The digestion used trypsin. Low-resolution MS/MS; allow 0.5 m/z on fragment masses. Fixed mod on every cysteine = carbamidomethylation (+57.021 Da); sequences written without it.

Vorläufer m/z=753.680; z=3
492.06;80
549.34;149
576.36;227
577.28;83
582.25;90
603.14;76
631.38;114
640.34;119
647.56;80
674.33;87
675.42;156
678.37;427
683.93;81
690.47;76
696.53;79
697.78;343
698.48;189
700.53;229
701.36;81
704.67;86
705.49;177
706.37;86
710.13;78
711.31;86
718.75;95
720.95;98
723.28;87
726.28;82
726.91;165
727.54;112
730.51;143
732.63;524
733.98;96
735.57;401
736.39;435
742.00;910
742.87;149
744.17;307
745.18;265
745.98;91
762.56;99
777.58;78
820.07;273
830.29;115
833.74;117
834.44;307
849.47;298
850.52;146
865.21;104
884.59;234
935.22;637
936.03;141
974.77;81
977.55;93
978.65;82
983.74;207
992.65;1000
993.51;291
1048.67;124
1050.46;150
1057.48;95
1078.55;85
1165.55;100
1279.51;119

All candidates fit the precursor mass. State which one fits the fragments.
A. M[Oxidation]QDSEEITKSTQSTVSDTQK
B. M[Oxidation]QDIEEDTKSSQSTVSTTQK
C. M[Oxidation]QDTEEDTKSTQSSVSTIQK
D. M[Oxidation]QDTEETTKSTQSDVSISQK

C, namely M[Oxidation]QDTEEDTKSTQSSVSTIQK.

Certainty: very high
Peaks accounted for: b4 at 492.06, y5 at 576.36, y5 iso1 at 577.28, b5-H2O at 603.14, y12 2+ at 647.56, y6 at 675.42, y13 2+ at 697.78, y7 at 762.56, y15 2+ at 820.07, y8 at 849.47, y8 iso1 at 850.52, b7 at 865.21, y16 2+ at 884.59, y17 2+ at 935.22, y9 at 977.55, y18 2+ at 992.65, y10 at 1078.55, y11 at 1165.55